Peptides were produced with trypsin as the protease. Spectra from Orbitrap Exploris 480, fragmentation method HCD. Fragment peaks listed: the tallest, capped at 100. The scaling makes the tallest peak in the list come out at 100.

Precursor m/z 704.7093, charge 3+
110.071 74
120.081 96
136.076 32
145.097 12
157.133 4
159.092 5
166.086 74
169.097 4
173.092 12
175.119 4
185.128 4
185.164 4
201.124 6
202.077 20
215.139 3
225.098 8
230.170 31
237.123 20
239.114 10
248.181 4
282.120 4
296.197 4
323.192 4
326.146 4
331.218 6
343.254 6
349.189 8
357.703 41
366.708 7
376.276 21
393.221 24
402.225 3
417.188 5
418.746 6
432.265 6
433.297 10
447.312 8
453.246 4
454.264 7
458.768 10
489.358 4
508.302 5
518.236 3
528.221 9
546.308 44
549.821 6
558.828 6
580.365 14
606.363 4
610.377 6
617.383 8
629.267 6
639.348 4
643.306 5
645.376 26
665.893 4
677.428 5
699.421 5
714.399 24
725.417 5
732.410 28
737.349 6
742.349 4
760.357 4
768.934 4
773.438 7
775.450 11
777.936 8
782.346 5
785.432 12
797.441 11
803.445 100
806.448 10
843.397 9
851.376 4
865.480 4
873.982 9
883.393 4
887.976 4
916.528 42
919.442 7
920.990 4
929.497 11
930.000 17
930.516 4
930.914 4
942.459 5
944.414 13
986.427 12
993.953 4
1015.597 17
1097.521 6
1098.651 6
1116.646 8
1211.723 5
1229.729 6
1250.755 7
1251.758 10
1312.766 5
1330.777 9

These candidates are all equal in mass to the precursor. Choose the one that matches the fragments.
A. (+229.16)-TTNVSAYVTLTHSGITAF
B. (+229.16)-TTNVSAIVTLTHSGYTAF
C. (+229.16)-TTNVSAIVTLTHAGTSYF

B
Totals of matched b and y ions: 9 for A, 19 for B and 15 for C.

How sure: 0.99
Fragment ions: 110.071 is H immonium; 120.081 is F immonium; 136.076 is Y immonium; 145.097 is int TA-CO; 157.133 is int AI-CO; 166.086 is y1; 173.092 is int TA; 185.128 is int AI; 201.124 is int VT; 215.139 is int TL; 225.098 is int HS; 230.170 is cleaved tag; 237.123 is y2; 239.114 is int TH; 282.120 is int HSG; 326.146 is int THS; 331.218 is b1; 432.265 is b2; 453.246 is int TLTH; 546.308 is b3; 617.383 is a4; 645.376 is b4; 714.399 is b5-H2O; 725.417 is b12-H2O++; 732.410 is b5; 768.934 is b13-H2O++; 775.450 is a6; 777.936 is b13++; 782.346 is y7; 785.432 is b6-H2O; 797.441 is b14-H2O++; 803.445 is b6; 806.448 is b14++; 883.393 is y8; 887.976 is b15++; 916.528 is b7; 929.497 is b16-H2O++; 930.000 is b16-H2O++ M+1; 1015.597 is b8; 1097.521 is y10; 1116.646 is b9; 1211.723 is b10-H2O; 1229.729 is b10; 1312.766 is b11-H2O; 1330.777 is b11